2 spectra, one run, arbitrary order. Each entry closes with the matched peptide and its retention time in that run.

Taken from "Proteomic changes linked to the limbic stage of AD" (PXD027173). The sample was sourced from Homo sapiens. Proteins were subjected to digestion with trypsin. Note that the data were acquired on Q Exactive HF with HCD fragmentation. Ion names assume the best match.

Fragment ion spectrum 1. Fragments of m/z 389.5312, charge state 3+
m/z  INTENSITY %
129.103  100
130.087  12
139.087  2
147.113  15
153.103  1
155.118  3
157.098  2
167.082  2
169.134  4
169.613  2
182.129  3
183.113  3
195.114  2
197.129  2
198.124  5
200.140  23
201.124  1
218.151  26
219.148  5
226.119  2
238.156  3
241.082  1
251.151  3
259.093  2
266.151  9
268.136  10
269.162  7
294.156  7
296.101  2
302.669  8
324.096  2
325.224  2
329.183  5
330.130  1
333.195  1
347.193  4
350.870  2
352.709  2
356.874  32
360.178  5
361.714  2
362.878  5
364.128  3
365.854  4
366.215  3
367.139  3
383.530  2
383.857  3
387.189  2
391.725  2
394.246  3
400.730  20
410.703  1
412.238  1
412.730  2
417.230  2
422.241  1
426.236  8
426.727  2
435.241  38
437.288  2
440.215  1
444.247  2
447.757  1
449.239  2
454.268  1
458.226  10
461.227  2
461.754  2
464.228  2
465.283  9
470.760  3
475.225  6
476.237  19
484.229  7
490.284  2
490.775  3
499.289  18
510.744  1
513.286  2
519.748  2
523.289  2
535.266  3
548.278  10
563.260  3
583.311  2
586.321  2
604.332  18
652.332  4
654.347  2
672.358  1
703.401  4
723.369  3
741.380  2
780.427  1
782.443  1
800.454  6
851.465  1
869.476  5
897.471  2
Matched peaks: [(129.103, "y1-H2O"), (435.241, "y8-H3PO4 2+"), (356.874, "precursor-H3PO4 3+"), (218.151, "y2"), (200.140, "b2"), (400.730, "y7 2+"), (476.237, "y4"), (604.332, "y5"), (499.289, "y9-H3PO4 2+"), (147.113, "y1"), (130.087, "y1-NH3"), (548.278, "y9 2+"), (458.226, "y4-H2O"), (465.283, "b5-H3PO4"), (426.236, "b8-H3PO4 2+"), (302.669, "y5 2+"), (269.162, "b3-H3PO4"), (484.229, "y8 2+"), (294.156, "y5-NH3 2+"), (800.454, "y7"), (475.225, "b8 2+"), (329.183, "y3-H2O"), (869.476, "y8-H3PO4"), (347.193, "y3"), (169.134, "internal PV-CO"), (365.854, "y9 3+"), (703.401, "y6"), (367.139, "b3"), (183.113, "b2-NH3"), (364.128, "internal S(+79.97)PV"), (182.129, "b2-H2O"), (563.260, "b5"), (383.857, "precursor-NH3 3+"), (366.215, "b4-H3PO4"), (535.266, "a5"), (387.189, "internal KEE"), (583.311, "internal PVKEE"), (586.321, "y5-H2O"), (654.347, "internal PVKEEA"), (461.754, "b9-H3PO4 2+"), (296.101, "internal KS(+79.97)"), (391.725, "y7-H2O 2+"), (197.129, "internal PV"), (383.530, "precursor-H2O 3+"), (361.714, "b7-H3PO4 2+"), (259.093, "internal EE"), (325.224, "internal PVK"), (410.703, "b7 2+"), (241.082, "internal EE-H2O"), (782.443, "y7-H2O"), (851.465, "b8-H3PO4"), (454.268, "internal PVKE"), (330.130, "internal EEA"), (510.744, "b9 2+"), (201.124, "y2-NH3")]
Suggested sequence: AKS(+79.97)PVKEEAK [90%]
Retention time: 13.7 min

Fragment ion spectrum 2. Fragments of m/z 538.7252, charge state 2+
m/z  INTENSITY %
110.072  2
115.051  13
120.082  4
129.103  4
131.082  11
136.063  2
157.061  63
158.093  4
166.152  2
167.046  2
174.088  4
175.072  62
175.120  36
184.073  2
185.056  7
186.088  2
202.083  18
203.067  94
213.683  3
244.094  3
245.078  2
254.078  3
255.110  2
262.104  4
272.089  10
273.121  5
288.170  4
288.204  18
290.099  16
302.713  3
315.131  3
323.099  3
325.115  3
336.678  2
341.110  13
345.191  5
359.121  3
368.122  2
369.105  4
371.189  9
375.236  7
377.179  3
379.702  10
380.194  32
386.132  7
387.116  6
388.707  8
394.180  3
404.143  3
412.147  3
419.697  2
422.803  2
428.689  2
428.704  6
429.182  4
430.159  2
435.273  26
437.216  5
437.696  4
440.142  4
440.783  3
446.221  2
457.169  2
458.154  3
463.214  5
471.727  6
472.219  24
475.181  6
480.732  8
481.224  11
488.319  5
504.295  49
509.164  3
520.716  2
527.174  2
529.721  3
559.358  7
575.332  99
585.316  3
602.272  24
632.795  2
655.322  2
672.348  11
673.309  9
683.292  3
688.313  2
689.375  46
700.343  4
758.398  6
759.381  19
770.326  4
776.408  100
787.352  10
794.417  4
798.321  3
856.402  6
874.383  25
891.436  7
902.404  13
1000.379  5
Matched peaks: [(776.408, "y7-H3PO4"), (575.332, "y5-H3PO4"), (203.067, "b2"), (175.072, "a2"), (504.295, "y4-H3PO4"), (689.375, "y6-H3PO4"), (175.120, "y1"), (435.273, "y3"), (874.383, "y7"), (602.272, "y4"), (202.083, "internal SN"), (288.204, "y2"), (290.099, "b3"), (272.089, "b3-H2O"), (787.352, "y6"), (673.309, "y5"), (388.707, "y7-H3PO4 2+"), (185.056, "b2-H2O"), (386.132, "b4-H2O"), (891.436, "y8-H3PO4"), (387.116, "b4-NH3"), (475.181, "b5"), (345.191, "y6-H3PO4 2+"), (273.121, "internal SNA"), (120.082, "imm F"), (437.696, "y7 2+"), (174.088, "internal SN-CO"), (770.326, "y6-NH3"), (429.182, "y7-NH3 2+"), (262.104, "a3"), (158.093, "y1-NH3"), (288.170, "y5-H3PO4 2+"), (394.180, "y6 2+"), (458.154, "b5-NH3"), (529.721, "precursor-H2O 2+"), (404.143, "b4"), (186.088, "internal NA"), (255.110, "internal SNA-H2O"), (428.689, "y7-H2O 2+"), (446.221, "y8-H3PO4 2+"), (457.169, "b5-H2O"), (184.073, "internal SN-H2O")]
Suggested sequence: SDSNAS(+79.97)FLR [99%]
Retention time: 54.5 min